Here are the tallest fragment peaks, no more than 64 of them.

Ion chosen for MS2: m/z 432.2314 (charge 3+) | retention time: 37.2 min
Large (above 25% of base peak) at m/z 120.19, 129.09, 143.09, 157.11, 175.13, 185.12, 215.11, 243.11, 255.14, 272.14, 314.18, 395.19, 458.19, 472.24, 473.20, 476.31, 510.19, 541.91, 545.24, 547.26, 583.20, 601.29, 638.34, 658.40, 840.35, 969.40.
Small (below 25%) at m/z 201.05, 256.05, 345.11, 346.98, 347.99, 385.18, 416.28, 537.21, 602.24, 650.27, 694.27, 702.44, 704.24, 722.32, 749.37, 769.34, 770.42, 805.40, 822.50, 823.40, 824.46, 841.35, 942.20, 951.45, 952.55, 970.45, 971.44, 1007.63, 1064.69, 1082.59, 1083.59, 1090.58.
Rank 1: KFAEAFESIPR (prob. 0.99)
Mods: none
Calculated monoisotopic mass: 1293.6717 Da
Mass error: +0.5 ppm
Cleavages seen: 8 of 10
Neutral mass: 1293.672 Da
Stretches of unproven order: K1-F2, A3-E4
Fragment assignments:
272.14  y2
472.24  y4
157.11  y1-H2O
175.13  y1
120.19  imm F
255.14  y2-NH3
601.29  y5
476.31  b4
547.26  b5
473.20  y4 13C
510.19  y9 2+
458.19  b4-H2O
385.18  y3
602.24  y5 13C
347.99  b6 2+
694.27  b6
823.40  b7
824.46  b7 13C
805.40  b7-H2O

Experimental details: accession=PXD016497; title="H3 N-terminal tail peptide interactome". Sampled organism(s): Xenopus laevis. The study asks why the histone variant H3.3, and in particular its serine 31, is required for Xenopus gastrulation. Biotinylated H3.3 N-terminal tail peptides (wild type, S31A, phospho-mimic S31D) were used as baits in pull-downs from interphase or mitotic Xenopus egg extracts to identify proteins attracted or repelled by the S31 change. Conditions of this sample: material: egg extract; extract: biotinylated H3.3 N-terminal tail peptide pull-down, streptavidin beads. The digestion used trypsin. Spectra were recorded on Orbitrap Fusion using HCD fragmentation. Fragment masses are of low resolution, good to about 0.5 m/z.